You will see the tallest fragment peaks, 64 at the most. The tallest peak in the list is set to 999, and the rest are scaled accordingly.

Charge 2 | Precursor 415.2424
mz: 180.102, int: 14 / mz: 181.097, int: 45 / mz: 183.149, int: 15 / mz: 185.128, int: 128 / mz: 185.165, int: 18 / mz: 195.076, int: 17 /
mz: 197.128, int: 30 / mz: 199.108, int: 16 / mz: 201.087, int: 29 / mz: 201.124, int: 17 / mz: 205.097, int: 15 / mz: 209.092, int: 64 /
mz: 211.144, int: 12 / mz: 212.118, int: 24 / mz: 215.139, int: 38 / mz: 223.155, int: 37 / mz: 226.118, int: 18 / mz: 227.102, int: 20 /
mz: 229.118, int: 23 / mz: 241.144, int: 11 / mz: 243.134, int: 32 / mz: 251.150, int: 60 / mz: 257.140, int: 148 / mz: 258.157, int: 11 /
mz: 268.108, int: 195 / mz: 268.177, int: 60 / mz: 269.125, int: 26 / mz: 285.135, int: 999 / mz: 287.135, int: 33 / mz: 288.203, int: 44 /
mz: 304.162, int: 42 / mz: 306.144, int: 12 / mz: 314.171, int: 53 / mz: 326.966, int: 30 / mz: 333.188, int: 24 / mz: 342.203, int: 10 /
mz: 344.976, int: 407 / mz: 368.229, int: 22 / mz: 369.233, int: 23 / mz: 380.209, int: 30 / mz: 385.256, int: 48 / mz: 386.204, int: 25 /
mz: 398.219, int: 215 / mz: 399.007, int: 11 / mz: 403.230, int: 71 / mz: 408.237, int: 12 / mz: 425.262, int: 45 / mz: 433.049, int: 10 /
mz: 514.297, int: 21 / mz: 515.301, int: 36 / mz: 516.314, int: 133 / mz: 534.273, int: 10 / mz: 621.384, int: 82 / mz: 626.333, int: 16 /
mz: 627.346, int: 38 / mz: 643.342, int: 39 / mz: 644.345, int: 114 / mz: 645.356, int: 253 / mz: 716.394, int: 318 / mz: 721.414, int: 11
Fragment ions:
  185.128 b_2
  287.135 y_2-17
  304.162 y_2
  314.171 b_3
  342.203 ELV internal
  386.204 y_3-17
  403.230 y_3
  516.314 y_4
  627.346 y_5-18
  645.356 y_5
  716.394 y_6
Possible peptides:
  IAELVER (confidence 0.99)
Modifications: none
Elemental formula: C36H64N10O12
Explained intensity: 25%
Backbone bonds with an ion: 5 of 6
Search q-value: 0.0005
Protein match: Malate dehydrogenase (mdh, P80039)
Taxon: Chlorobaculum tepidum
Residues whose order the peaks leave open: E6-R7

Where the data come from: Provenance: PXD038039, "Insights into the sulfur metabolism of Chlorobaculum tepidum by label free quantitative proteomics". The sample was prepared from Chlorobaculum tepidum TLS. Sample details: material: whole cell lysate; time: 40 hours post incubation. Cleaved with trypsin. Note that fragmentation was by HCD.